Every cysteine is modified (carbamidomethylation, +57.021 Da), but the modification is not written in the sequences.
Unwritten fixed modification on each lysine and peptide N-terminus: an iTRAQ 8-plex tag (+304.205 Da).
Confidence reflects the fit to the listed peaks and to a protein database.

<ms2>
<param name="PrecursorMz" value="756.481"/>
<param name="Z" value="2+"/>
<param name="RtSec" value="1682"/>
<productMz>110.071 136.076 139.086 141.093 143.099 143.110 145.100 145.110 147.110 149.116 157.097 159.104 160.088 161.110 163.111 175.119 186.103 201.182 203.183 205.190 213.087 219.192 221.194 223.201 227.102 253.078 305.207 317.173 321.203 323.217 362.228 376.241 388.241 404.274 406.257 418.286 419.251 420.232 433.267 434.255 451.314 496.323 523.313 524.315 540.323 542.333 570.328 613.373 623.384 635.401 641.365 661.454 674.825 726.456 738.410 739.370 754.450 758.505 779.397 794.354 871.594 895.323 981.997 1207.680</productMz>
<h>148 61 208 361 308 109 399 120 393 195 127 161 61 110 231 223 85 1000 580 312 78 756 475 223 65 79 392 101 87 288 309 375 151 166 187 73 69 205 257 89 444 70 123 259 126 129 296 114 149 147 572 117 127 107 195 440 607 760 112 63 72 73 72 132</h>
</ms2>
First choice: GAHALPPLK
Estimated confidence: 99%
Not ruled out: none in contention
Formula: C56[13C]14H118N18[15N]2O16; Theoretical neutral mass: 1510.9445 Da; Matched intensity: 26%; Bonds covered: 7 of 8; Residues whose order the peaks leave open: P7-L8
Explained peaks: imm. H (110.071) | b1 (362.228) | b2 (433.267) | y1 (451.314) | a3 (542.333) | b3 (570.328) | a4 (613.373) | b4 (641.365) | y3 (661.454) | a5 (726.456) | b5 (754.450) | y4 (758.505) | y5 (871.594)

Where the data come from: Sample organism: Penaeus vannamei. Digestion protease: trypsin. The experiment used Q Exactive HF as its mass spectrometer.